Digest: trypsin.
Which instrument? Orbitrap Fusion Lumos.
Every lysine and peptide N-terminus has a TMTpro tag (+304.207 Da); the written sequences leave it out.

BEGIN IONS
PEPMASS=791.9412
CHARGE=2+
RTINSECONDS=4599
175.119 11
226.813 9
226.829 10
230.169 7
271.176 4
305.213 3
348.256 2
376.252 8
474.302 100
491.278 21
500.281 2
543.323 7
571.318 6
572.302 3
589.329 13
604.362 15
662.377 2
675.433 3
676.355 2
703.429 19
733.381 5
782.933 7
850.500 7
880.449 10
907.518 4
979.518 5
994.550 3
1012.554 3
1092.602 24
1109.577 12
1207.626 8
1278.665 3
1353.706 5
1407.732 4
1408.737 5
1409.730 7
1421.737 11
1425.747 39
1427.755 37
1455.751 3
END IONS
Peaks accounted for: y(1) +R at 175.119, y(4) +SVL at 474.302, y(5) +N(deam) at 589.329, y(6) +S at 676.355, y(7) +G at 733.381, y(8) +F at 880.449, y(9) +V at 979.518, y(10) +L at 1092.602, y(11) +D at 1207.626, b(1) +A at 376.252, b(2) +D at 491.278, b(3) +L at 604.362, b(4) +V at 703.429, b(5) +F at 850.500, b(6) +G at 907.518, b(7) +S at 994.550, b(8) +N(deam) at 1109.577, y(2)-17 at 271.176, y(5)-18 at 571.318, y(5)-17 at 572.302, a(1) at 348.256, a(4) at 675.433, precursor-18(2+) at 782.933, whole tag at 305.213
Peptide: ADLVFGSN(deam)SVLR
Posterior probability: 0.99
Alternative assignments: -
PTMs: deamidation on N8 | Calculated monoisotopic mass: 1581.8687 Da | Explained intensity: 66% | Cleavages seen: 9 of 11